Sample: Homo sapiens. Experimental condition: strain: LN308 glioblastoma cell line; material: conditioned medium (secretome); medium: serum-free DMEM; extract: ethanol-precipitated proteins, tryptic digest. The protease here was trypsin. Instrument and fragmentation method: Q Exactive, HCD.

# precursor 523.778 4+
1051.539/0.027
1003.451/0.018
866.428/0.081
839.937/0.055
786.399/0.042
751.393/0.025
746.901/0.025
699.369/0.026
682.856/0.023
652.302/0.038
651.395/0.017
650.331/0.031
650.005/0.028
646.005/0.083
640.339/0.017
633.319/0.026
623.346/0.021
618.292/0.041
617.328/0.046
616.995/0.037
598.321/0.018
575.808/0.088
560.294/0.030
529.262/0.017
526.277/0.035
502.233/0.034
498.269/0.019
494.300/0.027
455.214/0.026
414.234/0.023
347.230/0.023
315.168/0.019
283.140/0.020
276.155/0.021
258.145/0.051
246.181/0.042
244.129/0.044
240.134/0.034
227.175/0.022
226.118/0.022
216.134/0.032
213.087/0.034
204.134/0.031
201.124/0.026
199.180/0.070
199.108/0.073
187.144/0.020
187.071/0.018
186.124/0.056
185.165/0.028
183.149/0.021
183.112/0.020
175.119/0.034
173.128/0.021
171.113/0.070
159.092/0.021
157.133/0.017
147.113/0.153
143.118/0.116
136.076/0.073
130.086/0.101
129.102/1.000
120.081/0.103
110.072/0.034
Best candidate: (cam)-VSGLGEKVDVGKDQEFTVK
Chance of being right: 85%
Alternatives: something unlisted 15%
Intensity explained: 76%
Bonds covered: 15 of 18
Protein match: Filamin-A (FLNA, P21333)
Location: 976-994
Protein's organism: Homo sapiens
Precursor neutral mass: 2091.083 Da
Residues whose order the peaks leave open: G3-L4, G5-E6, G11-K12
Identified fragments: {"120.081": "imm(F)", "129.102": "a1", "130.086": "y1-NH3", "143.118": "int GL-CO", "147.113": "y1", "171.113": "int GL", "173.128": "int TV-CO", "183.112": "int TV-H2O", "186.124": "int GK", "187.071": "int GE", "201.124": "int TV", "216.134": "a2", "226.118": "b2-H2O", "240.134": "int EK-H2O", "244.129": "b2", "246.181": "y2", "258.145": "int EK", "283.140": "b3-H2O", "315.168": "int GEK", "347.230": "y3", "414.234": "b4", "494.300": "y4", "498.269": "y13 3+", "526.277": "y9 2+", "560.294": "y15 3+", "575.808": "y10 2+", "616.995": "y17 3+", "617.328": "y17 3+ 13C", "623.346": "y5", "633.319": "y11 2+", "646.005": "y18 3+", "682.856": "y12 2+", "746.901": "y13 2+", "751.393": "y6", "839.937": "y15 2+", "866.428": "y7", "1051.539": "y9"}